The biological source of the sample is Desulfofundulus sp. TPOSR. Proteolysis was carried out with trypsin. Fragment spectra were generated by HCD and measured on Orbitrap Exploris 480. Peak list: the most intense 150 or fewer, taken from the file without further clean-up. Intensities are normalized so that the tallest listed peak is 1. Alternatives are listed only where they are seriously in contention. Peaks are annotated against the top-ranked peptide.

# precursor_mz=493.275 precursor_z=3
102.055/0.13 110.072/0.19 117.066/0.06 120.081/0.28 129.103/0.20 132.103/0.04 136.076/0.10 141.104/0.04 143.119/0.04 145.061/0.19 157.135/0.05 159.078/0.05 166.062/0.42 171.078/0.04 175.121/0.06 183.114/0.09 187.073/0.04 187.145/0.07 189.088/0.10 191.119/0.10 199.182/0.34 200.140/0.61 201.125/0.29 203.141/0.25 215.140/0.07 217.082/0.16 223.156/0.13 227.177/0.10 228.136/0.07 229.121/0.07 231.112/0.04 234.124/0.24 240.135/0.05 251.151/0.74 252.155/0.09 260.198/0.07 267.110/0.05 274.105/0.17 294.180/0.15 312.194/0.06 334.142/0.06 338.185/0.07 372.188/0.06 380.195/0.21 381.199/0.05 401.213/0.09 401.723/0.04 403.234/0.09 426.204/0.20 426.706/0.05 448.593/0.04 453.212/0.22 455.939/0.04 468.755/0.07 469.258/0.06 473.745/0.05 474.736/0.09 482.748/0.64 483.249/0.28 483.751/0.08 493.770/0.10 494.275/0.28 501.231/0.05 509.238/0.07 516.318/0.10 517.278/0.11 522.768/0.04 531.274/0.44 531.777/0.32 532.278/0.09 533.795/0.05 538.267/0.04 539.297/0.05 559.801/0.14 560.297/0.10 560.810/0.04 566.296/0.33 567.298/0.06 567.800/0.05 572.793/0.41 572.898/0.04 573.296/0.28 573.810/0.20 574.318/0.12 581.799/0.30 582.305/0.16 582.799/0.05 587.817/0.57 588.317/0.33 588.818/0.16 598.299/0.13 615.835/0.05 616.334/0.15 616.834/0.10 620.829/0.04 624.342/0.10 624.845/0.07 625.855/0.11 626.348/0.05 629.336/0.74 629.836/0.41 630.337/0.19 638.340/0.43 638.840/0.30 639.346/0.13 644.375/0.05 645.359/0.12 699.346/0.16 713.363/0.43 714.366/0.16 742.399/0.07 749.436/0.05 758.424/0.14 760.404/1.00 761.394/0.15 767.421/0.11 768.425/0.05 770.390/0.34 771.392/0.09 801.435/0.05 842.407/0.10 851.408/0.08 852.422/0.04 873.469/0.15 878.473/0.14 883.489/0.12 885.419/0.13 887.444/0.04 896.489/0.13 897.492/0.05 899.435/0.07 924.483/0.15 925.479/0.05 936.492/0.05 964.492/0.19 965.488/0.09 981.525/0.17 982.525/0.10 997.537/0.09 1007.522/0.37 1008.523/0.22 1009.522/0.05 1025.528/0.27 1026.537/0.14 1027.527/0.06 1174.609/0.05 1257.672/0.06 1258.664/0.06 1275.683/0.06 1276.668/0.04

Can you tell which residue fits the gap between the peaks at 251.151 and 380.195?
Delta = 129.044; match: glutamate (E) (residue mass 129.043).

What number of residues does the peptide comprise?
A total of 13 residues.

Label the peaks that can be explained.
y2 +IA 203.141
b2 +IH 251.151
b3 +E 380.195
b4 +E 509.238
b7 +GER 851.408
b7 2+ 426.204
b8 +I 964.492
b8 2+ 482.748
b9 2+ +P 531.274
b10 2+ +L 587.817
b11 +T 1275.683
b11 2+ 638.340
b8-H2O 2+ 473.745
b9-NH3 2+ 522.768
b11-H2O 1257.672
b11-H2O 2+ 629.336
a2 223.156
a8 936.492
internal-PLT-H2O 294.180
internal-PLT 312.194
immonium E 102.055
immonium H 110.072
b2 13C 252.155
b3 13C 381.199
b7 2+ 13C 426.706
b8 2+ 13C 483.249
b8 2+ 13C2 483.751
b9 2+ 13C 531.777
b9 2+ 13C2 532.278
b10 2+ 13C 588.317
b10 2+ 13C2 588.818
b11-H2O 2+ 13C 629.836
b11-H2O 2+ 13C2 630.337
b11 2+ 13C 638.840
b11 2+ 13C2 639.346
b8 13C 965.488
b11-H2O 13C 1258.664

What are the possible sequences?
{"IHEEGERIPLTIA": "99%"}

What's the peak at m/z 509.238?
m/z 509.238 represents b4, namely the first 4 residues (IHEE), charge 1+.